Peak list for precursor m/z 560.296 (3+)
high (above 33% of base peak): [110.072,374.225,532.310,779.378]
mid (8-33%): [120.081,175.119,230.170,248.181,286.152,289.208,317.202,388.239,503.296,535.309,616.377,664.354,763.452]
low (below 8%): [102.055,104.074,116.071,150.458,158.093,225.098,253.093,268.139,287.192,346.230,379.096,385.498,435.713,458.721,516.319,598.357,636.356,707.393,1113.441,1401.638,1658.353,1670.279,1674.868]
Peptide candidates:
1. [TMT6plex]-GTFEDHFLSLQR (99%)
Theoretical neutral mass: 1677.8678 Da; Intensity explained: 66%; Measured neutral mass: 1677.866 Da; Termini: one end was not made by the enzyme
Fragment assignments:
  102.055 E immonium
  110.072 H immonium
  120.081 F immonium
  158.093 y(1)-NH3+
  175.119 y(1)+
  225.098 internal DH-CO
  230.170 cleaved tag
  253.093 internal DH
  286.152 y(2)-NH3+
  287.192 b(1)+
  388.239 b(2)+
  458.721 b(6)++
  503.296 y(4)+
  535.309 b(3)+
  616.377 y(5)+
  636.356 a(4)+
  664.354 b(4)+
  763.452 y(6)+
  779.378 b(5)+

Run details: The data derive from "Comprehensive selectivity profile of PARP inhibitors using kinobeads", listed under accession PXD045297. This one is from Homo sapiens. Protease for the digest: trypsin.